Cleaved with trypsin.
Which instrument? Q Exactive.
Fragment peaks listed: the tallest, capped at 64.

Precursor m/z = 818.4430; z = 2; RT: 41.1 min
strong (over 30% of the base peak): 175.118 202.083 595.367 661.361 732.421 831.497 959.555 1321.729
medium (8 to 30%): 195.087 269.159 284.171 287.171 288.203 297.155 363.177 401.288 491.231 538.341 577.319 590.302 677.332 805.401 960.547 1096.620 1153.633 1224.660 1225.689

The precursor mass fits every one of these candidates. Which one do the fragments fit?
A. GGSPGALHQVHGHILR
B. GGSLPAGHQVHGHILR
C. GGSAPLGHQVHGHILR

Choose B, GGSLPAGHQVHGHILR. Tally of matched b and y ions: 12 for A, 17 for B and 14 for C.

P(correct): 99%
Annotation: 175.118 [y1]; 195.087 [int. GH]; 202.083 [b3]; 288.203 [y2]; 297.155 [b4-H2O]; 363.177 [int. PAGH]; 401.288 [y3]; 538.341 [y4]; 577.319 [y10++]; 590.302 [int. PAGHQV]; 595.367 [y5]; 661.361 [y12++]; 677.332 [b8]; 732.421 [y6]; 805.401 [b9]; 831.497 [y7]; 959.555 [y8]; 1096.620 [y9]; 1153.633 [y10]; 1224.660 [y11]; 1321.729 [y12]